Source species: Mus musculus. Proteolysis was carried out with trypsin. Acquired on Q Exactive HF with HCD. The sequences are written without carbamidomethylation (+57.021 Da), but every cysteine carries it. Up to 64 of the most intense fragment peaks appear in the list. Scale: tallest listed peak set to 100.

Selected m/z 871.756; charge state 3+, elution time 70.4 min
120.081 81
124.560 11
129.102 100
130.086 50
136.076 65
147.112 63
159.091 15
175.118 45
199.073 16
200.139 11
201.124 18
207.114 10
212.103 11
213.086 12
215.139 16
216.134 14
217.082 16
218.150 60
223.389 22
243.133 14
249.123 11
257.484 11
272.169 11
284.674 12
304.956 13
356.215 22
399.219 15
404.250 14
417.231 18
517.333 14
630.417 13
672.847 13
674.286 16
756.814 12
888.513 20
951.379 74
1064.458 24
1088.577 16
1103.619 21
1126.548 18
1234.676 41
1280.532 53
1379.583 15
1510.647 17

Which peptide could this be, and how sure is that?
GREDESYNISEVMSKEEILSVAK
Probability correct: 99%

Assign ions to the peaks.
129.102 [y(1)-H2O], 130.086 [y(1)-NH3], 136.076 [immonium Y], 147.112 [y(1)], 199.073 [internal ES-H2O], 200.139 [y(2)-H2O], 201.124 [y(2)-NH3], 215.139 [internal EI-CO], 216.134 [internal SK], 217.082 [internal ES], 218.150 [y(2)], 243.133 [internal EI], 356.215 [internal EIL], 404.250 [y(4)], 517.333 [y(5)], 630.417 [y(6)], 888.513 [y(8)], 951.379 [b(8)], 1064.458 [b(9)], 1103.619 [y(10)], 1234.676 [y(11)], 1280.532 [b(11)], 1379.583 [b(12)], 1510.647 [b(13)]

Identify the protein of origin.
Lymphocyte-specific helicase (Hells, Q60848), residues 114 to 136.